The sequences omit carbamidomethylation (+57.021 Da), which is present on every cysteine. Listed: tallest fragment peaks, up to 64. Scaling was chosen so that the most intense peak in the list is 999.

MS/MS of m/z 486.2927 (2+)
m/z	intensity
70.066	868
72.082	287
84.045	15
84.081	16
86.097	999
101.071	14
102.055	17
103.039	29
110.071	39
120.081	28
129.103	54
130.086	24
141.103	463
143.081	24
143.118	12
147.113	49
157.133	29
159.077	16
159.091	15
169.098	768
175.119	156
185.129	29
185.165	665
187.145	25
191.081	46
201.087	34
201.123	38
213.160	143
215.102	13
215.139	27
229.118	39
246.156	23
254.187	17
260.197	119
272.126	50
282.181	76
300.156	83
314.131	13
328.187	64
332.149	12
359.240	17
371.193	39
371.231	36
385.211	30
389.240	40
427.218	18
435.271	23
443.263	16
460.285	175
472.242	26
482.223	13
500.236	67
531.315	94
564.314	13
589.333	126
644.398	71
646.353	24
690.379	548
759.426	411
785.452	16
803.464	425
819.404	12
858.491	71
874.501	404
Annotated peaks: y1 (147.11) | y2 (260.20) | y3 (389.24) | y5 (531.32) | y6 (644.40) | y7 (759.43) | y8 (858.49) | b2 (213.16) | b3 (328.19) | y1-H2O (129.10) | y1-NH3 (130.09) | y3-H2O (371.23) | a2 (185.17) | internal AAE (272.13) | internal DLA (300.16) | internal DLAA (371.19) | internal LAAE (385.21) | imm V (72.08) | imm E-H2O (84.05) | imm K-NH3 (84.08) | imm L/I (86.10) | imm E (102.06)
Rank 1: LVDLAAELK (99%)
Mods: none
Chemical formula: C44H78N10O14
Monoisotopic mass: 970.5699 Da
Precursor mass error: +1.0 ppm
Explained intensity: 41%
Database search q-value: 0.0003
Protein: Ornithine carbamoyltransferase (argF, A0ABY3YWB8)
Location: 24-32
Organism: Streptomyces rimosus
Precursor neutral mass: 970.571 Da
Residues whose order the peaks leave open: none

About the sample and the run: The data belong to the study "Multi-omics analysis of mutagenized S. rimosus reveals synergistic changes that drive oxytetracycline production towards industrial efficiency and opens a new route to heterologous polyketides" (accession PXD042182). Source species: Streptomyces rimosus subsp. rimosus. Sample details: material: cells. Proteins were proteolysed with trypsin. Mass spectrometer used: Q Exactive HF. Multiply charged fragments may be listed at their singly charged m/z, since the data were charge-deconvoluted.